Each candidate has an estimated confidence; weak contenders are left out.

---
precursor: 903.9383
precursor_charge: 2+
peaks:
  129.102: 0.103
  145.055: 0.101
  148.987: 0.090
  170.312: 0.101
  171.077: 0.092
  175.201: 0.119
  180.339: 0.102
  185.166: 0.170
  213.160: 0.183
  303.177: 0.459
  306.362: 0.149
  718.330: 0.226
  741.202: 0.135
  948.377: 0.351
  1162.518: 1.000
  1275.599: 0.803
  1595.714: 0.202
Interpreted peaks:
303.18 → y2
718.33 → y5
948.38 → y7
1162.52 → y9
1275.60 → y10
213.16 → b2
185.17 → a2
Plausible peptides:
1) VLSTMITLDDYHDQR	probable
Mods: none | Share of listed intensity explained: 73% | Bond coverage: 6 of 14 | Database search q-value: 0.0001 | Measured neutral mass: 1805.862 Da

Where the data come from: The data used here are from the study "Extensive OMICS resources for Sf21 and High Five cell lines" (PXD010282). Organisms in this study: Spodoptera frugiperda and Trichoplusia ni. The digesting enzyme was trypsin. These are deconvoluted peaks, so an ion of higher charge, the precursor included, can appear at its 1+ m/z.